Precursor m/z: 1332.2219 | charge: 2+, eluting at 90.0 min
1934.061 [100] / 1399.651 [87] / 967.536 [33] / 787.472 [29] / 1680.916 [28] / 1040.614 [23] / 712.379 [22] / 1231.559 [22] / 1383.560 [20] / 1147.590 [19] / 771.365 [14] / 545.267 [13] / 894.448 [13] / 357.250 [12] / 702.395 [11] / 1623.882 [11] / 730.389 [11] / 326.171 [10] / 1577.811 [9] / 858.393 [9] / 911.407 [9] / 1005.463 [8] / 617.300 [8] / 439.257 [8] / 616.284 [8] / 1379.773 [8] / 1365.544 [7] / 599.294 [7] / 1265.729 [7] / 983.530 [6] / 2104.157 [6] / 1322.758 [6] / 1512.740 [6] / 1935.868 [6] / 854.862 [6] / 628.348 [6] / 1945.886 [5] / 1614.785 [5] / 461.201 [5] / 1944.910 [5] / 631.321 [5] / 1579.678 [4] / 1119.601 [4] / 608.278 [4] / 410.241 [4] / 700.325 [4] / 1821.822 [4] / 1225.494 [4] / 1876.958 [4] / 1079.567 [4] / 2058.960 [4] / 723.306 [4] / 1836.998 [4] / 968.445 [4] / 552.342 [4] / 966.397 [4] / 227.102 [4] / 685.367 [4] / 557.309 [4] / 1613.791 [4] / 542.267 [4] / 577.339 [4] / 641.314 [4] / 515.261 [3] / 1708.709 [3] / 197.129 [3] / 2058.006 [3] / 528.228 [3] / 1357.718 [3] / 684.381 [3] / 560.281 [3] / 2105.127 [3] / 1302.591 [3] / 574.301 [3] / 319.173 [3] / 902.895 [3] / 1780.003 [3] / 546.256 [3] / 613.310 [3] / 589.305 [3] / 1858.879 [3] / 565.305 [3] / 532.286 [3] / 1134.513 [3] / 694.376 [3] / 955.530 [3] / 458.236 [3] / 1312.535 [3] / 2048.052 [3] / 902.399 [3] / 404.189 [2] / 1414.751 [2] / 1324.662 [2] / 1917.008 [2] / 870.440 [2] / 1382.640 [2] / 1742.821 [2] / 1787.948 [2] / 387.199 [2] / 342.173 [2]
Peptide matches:
#1 GVGGAFAGIPGVGPFGGPQPGVPLGYPIK 99%
PTMs: none | Theoretical neutral mass: 2662.4271 Da | Mass error: +0.8 ppm | Backbone bonds with an ion: 15 of 28 | Protein's organism: Homo sapiens | Order not fixed by the main ion series: G1-A5, F6-A7, P14-F15, P18-Q19, P20-V22, P23-L24, G25-Y26, P27-K29
Peaks accounted for: internal-VP = 197.129, b5 = 342.173, y3 = 357.250, a7 = 532.286, b7-H2O = 542.267, b7 = 560.281, y5 = 577.339, b8-H2O = 599.294, b8 = 617.300, a9 = 702.395, b9-H2O = 712.379, b9 = 730.389, y7 = 787.472, y20++ = 967.536, b12 = 983.530, y10 = 1040.614, b14-H2O = 1119.601, y12 = 1265.729, y13 = 1322.758, y14 = 1379.773, y16 = 1623.882, y17 = 1680.916, y18 = 1780.003, y19 = 1836.998, b22 = 1876.958, y20-NH3 = 1917.008, y20 = 1934.061, y22 = 2104.157

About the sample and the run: Sample organism: Homo sapiens. The sample: material: lung tissue; clinical group: lung adenocarcinoma tumor; method: nanoLC-MS/MS, Q Exactive Plus, data-dependent, label-free. MS/MS fragmentation: HCD.